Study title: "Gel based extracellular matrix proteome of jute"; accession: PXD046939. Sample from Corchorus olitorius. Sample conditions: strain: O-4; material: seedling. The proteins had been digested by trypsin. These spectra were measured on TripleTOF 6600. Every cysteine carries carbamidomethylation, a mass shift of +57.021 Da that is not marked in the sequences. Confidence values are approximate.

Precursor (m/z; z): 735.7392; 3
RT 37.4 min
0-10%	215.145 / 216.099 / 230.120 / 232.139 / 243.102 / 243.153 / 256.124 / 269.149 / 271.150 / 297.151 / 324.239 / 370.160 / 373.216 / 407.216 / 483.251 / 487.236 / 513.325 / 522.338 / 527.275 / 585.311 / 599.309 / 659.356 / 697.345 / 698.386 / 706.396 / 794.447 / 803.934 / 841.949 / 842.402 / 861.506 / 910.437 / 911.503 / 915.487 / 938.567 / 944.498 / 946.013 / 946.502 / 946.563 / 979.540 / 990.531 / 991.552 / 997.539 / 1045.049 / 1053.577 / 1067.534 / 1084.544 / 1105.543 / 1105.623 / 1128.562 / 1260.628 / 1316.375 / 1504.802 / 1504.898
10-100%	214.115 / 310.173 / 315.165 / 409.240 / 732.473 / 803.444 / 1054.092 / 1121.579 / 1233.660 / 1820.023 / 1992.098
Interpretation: VNTATITGTLKDEEPLIVYK
Confidence in the match: 0.99
Competing matches: none
PTMs: none
Precursor error: +0.8 ppm
Intensity explained: 65%
Organism: Corchorus olitorius
Fragment assignments: 214.115 -> b2, 216.099 -> internal-NT, 297.151 -> b3-18, 310.173 -> y2, 315.165 -> b3, 409.240 -> y3, 487.236 -> b5, 522.338 -> y4, 599.309 -> b12-18^2, 732.473 -> y6, 794.447 -> y14-18^2, 803.444 -> y14^2, 803.934 -> y14^2 13C, 842.402 -> b9-17, 861.506 -> y7, 946.013 -> y17^2, 946.502 -> y17^2 13C, 990.531 -> y8, 1045.049 -> y19-17^2, 1053.577 -> y19^2, 1054.092 -> y19^2 13C, 1105.543 -> y9, 1233.660 -> y10, 1504.802 -> y13, 1820.023 -> y16, 1992.098 -> y18